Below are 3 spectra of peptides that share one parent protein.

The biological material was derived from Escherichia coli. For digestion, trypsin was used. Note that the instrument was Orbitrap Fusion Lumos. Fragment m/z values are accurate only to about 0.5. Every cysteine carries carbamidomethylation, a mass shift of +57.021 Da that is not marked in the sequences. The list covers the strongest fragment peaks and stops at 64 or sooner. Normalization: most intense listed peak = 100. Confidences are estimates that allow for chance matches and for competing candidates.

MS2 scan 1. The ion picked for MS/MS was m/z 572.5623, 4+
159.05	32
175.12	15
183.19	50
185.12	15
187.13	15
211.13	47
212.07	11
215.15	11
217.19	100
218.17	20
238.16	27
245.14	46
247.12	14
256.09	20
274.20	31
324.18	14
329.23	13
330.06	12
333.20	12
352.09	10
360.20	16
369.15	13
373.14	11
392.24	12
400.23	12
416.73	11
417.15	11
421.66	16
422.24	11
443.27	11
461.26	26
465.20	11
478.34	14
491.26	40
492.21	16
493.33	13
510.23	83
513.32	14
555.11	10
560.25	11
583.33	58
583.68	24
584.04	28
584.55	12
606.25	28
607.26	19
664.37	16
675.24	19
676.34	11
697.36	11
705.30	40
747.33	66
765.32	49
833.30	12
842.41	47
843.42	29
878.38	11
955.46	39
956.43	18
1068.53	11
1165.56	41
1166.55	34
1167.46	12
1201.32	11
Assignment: KAFYPGTLPFPLLHVDTGWK [confident, 99%]
Ions assigned:
159.05: imm(W)
329.23: b3-H2O
333.20: y2
373.14: y3-NH3
421.66: y7(2+)
478.34: y8(2+)
491.26: y4
510.23: b4
583.33: y10(2+)
606.25: y5
664.37: b6
705.30: y6
747.33: b7-H2O
765.32: b7
842.41: y7
843.42: y7 iso1
878.38: b8
955.46: y8
956.43: y8 iso1
1068.53: y9
1165.56: y10
1166.55: y10 iso1

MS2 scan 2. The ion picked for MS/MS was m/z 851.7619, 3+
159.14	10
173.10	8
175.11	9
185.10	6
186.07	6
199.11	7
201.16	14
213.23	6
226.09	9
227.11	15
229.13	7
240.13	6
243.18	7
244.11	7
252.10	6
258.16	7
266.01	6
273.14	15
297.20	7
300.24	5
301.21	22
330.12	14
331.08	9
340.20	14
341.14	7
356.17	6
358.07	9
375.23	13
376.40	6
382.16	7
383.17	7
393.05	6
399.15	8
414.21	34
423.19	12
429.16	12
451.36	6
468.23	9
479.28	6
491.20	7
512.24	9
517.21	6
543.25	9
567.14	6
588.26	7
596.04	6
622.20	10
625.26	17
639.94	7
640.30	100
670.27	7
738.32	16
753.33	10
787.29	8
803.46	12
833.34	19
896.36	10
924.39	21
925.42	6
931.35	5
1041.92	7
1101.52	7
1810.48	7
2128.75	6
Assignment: NQRPELWHNYNGQINKGESIR [confident, 99%]
Ions assigned:
159.14: imm(W)
175.11: y1
226.09: b2-NH3
243.18: b2
358.07: y3-NH3
375.23: y3
382.16: b3-NH3
399.15: b3
468.23: a4
479.28: b4-NH3
543.25: y5-H2O
588.26: b9(2+)
625.26: b5
670.27: b10(2+)
738.32: b6
803.46: y7
896.36: a7
924.39: b7
925.42: b7 iso1
1101.52: y10

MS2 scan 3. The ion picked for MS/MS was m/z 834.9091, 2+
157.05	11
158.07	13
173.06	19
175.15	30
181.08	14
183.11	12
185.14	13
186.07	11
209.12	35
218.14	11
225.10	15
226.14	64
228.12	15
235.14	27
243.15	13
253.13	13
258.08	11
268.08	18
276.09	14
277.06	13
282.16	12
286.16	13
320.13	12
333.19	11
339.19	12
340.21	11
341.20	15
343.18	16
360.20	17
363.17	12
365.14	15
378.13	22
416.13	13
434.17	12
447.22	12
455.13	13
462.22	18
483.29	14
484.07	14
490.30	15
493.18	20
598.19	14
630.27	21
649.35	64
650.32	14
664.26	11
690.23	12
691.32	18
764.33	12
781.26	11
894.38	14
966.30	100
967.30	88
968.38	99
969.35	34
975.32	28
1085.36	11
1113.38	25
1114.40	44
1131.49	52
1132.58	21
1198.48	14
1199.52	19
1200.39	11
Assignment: (-17.03)-QALNKYGFDAAFGGAR [confident, 99%]
Ions assigned:
157.05: y1-H2O
158.07: y1-NH3
175.15: y1
183.11: b2
228.12: y2-H2O
268.08: a3
286.16: y3-NH3
343.18: y4-NH3
360.20: y4
630.27: y12(2+)
649.35: y7
650.32: y7 iso1
764.33: y8
894.38: y9-NH3
968.38: y10
969.35: y10 iso1
1131.49: y11
1132.58: y11 iso1

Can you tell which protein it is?
Sulfate adenylyltransferase subunit 2 (cysD, Q8X7X4).

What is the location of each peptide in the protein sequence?
KAFYPGTLPFPLLHVDTGWK (49-68), QALNKYGFDAAFGGAR (121-136), NQRPELWHNYNGQINKGESIR (162-182).

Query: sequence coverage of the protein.
Sequence coverage: 57/302 residues, 19%.